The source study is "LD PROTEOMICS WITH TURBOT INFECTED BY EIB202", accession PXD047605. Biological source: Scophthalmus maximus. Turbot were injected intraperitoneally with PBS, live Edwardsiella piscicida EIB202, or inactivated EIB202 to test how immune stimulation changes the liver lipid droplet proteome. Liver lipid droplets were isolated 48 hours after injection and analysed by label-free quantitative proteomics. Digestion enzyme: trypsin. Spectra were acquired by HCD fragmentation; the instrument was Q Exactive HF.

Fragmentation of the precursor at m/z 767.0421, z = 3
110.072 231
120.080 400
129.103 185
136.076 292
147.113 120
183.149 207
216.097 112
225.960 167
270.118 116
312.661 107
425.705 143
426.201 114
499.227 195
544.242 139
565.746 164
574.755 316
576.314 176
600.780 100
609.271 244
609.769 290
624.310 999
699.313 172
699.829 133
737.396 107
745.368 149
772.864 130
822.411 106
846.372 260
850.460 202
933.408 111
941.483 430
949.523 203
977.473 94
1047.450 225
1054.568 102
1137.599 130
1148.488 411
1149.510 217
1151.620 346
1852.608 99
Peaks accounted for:
y2: 270.118
y6: 624.310
y6²⁺: 312.661
y7: 737.396
y9: 941.483
y10: 1054.568
y11: 1151.620
y11²⁺: 576.314
b6: 699.313
b7: 846.372
b8: 933.408
b9: 1047.450
b10: 1148.488
b10²⁺: 574.755
b10-H2O²⁺: 565.746
b14-H2O²⁺: 772.864
internal NT: 216.097
imm H: 110.072
imm F: 120.080
Putative IDs:
1. RPDQDSFSNTPIGFIPLGSHN	0.99
Modifications: none
Chemical formula: C101H151N29O33
Precursor mass error: +0.7 ppm
Share of listed intensity explained: 58%
Backbone bonds with an ion: 10 of 20
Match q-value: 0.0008
Measured neutral mass: 2298.104 Da
Peptide ends: one end was not made by the enzyme
Order not shown by the fragments: R1-S6, G13-F14, P16-S19, H20-N21